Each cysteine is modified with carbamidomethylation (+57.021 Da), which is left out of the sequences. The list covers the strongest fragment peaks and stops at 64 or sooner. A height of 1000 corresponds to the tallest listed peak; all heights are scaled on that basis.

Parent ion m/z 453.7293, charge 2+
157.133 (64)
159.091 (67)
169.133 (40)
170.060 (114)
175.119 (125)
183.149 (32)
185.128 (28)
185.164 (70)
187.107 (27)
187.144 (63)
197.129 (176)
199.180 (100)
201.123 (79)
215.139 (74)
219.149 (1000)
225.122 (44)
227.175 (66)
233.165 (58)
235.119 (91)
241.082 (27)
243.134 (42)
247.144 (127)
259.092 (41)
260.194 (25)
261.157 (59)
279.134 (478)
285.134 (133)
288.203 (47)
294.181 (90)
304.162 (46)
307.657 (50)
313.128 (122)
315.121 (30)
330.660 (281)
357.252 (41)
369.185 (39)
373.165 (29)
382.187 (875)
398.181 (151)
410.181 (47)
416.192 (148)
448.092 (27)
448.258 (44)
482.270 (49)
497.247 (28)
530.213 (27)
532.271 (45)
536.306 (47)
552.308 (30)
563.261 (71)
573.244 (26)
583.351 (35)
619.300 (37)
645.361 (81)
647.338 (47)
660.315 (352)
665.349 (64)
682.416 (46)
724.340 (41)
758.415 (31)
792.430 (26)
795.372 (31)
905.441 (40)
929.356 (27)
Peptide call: FVPFHPY
Estimated probability: 0.90
Bonds covered: 4 of 6 | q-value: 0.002 | Protein: Cytochrome b (petB, O66459) | Location: 242-248 | Species: Aquifex aeolicus | Precursor neutral mass: 905.444 Da | Stretches of unproven order: F1-V2, P6-Y7
What each peak is: 219.149: a_2, 382.187: int(PFH), 279.134: y_2, 660.315: y_5, 330.660: y_5++, 398.181: y_3-H2O, 416.192: y_3, 247.144: b_2, 563.261: y_4

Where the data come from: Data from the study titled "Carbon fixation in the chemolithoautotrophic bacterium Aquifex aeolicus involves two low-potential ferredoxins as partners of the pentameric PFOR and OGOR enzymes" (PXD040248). Species: Aquifex aeolicus. Recorded for this sample: strain: VF5; material: cells; medium: SME mineral medium with thiosulfate under H2/CO2; time: late exponential phase; extract: total protein extract (5% SDS), S-Trap digestion. Digestion enzyme: trypsin. For these measurements the instrument was Q Exactive and fragmentation was done by HCD.